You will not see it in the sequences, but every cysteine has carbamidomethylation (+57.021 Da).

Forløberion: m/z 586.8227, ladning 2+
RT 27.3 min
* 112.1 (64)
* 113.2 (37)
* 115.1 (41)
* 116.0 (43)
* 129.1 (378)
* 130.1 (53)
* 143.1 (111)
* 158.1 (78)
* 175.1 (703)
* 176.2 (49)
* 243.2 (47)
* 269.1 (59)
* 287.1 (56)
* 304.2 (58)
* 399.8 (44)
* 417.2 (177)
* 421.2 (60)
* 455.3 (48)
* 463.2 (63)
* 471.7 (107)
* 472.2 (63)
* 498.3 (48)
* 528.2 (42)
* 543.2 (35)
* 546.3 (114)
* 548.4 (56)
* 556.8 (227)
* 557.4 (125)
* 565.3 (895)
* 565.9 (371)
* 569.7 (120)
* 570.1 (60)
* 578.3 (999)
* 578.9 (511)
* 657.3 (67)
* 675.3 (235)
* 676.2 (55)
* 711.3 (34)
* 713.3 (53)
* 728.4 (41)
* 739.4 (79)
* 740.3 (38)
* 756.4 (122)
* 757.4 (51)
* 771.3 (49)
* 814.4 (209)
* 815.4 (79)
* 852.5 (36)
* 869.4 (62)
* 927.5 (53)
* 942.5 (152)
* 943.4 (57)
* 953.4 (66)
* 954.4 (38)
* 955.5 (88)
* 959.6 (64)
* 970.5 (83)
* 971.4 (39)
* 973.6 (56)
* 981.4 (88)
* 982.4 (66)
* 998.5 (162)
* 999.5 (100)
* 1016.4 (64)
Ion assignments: 175.1 -> y1 +R, 304.2 -> y2 +E, 417.2 -> y3 +I, 546.3 -> y4 +E, 675.3 -> y5 +E, 959.6 -> y7 +KR, 498.3 -> b4, 756.4 -> b6 +EE, 869.4 -> b7 +I, 998.5 -> b8 +E, 158.1 -> y1-17, 287.1 -> y2-17, 528.2 -> y4-18, 657.3 -> y5-18, 814.4 -> y6-17, 942.5 -> y7-17, 739.4 -> b6-17, 852.5 -> b7-17, 981.4 -> b8-17, 728.4 -> a6, 578.3 -> precursor-18^2, 676.2 -> y5 iso1, 740.3 -> b6-17 iso1, 757.4 -> b6 iso1, 815.4 -> y6-17 iso1, 943.4 -> y7-17 iso1, 982.4 -> b8-17 iso1, 999.5 -> b8 iso1
Possible peptides:
  [Carbamyl]-GIKREEIER - 80%
  another sequence or form - 20%

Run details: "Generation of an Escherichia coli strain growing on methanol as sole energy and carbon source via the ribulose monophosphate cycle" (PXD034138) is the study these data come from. Sample organism: Escherichia coli. Sample details: material: cells. For digestion, trypsin was used. Spectra were acquired on Orbitrap Fusion Lumos. Expect fragment mass errors of up to 0.5 m/z.